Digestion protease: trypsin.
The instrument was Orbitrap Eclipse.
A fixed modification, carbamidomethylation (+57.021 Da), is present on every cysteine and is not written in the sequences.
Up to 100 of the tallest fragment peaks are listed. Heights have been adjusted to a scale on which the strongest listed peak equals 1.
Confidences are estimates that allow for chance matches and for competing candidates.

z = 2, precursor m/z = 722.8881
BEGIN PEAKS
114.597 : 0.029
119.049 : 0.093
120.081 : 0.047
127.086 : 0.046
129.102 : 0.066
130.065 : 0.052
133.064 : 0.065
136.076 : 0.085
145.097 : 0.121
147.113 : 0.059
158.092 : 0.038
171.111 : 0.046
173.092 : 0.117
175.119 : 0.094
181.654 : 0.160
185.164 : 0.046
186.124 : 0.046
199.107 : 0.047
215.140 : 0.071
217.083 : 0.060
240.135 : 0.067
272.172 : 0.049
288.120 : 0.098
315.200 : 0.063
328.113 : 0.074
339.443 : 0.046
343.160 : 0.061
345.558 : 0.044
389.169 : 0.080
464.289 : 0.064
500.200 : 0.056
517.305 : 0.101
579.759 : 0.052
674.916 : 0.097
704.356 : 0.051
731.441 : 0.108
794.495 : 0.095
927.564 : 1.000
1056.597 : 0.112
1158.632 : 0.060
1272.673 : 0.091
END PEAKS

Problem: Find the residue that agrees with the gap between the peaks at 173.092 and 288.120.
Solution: The spacing comes out at 115.028. That corresponds to aspartate (D), residue mass 115.027.

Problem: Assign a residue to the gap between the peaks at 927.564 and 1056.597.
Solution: Observed 129.033, residue mass 129.043, matched to glutamate (E).

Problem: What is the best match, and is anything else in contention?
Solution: TADTEPVTIGALTR (prob. 99%)

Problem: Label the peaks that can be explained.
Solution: y9 at 927.564, a2 at 145.097, b2 at 173.092, y10 at 1056.597, y7 at 731.441, y5 at 517.305, b3 at 288.120, y1 at 175.119, y12 at 1272.673, b4 at 389.169, int. TI at 215.140, y9^2 at 464.289, int. DT at 217.083, b5-H2O at 500.200, y1-NH3 at 158.092

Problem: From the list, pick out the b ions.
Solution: b2, b3 and b4.

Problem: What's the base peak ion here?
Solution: For m/z 927.564, the assignment is y9: the last 9 residues (PVTIGALTR), charge 1+.